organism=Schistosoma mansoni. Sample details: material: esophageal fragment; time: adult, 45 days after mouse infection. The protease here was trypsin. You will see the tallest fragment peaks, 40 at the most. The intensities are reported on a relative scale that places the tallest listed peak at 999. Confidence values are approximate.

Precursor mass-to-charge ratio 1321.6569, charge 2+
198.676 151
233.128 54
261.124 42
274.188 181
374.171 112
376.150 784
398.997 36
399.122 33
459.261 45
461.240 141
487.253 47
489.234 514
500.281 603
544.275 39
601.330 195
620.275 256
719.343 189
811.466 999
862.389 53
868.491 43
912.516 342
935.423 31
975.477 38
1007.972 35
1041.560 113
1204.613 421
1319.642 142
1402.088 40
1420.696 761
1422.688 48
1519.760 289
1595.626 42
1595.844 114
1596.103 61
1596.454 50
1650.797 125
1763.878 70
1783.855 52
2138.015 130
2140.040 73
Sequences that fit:
1. QVYIPYDLMVTDYETPITPEVR, high
Molecular formula: C121H184N26O38S | Precursor mass error: +0.3 ppm | Intensity explained: 84% | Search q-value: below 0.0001 | Precursor neutral mass: 2641.299 Da | Stretches of unproven order: Q1-P5, Y6-D7, P16-T18, P19-E20, V21-R22
Peak assignments: [(274.188, "y2"), (500.281, "y4"), (811.466, "y7"), (912.516, "y8"), (1041.560, "y9"), (1204.613, "y10"), (1319.642, "y11"), (1420.696, "y12"), (1519.760, "y13"), (1650.797, "y14"), (1763.878, "y15"), (601.330, "b5"), (374.171, "b3-17"), (487.253, "b4-17"), (862.389, "b7-17"), (975.477, "b8-17"), (233.128, "int(PY-28)"), (261.124, "int(PY)"), (376.150, "int(PYD)"), (489.234, "int(IPYD)"), (620.275, "int(PYDLM)"), (719.343, "int(PYDLMV)")]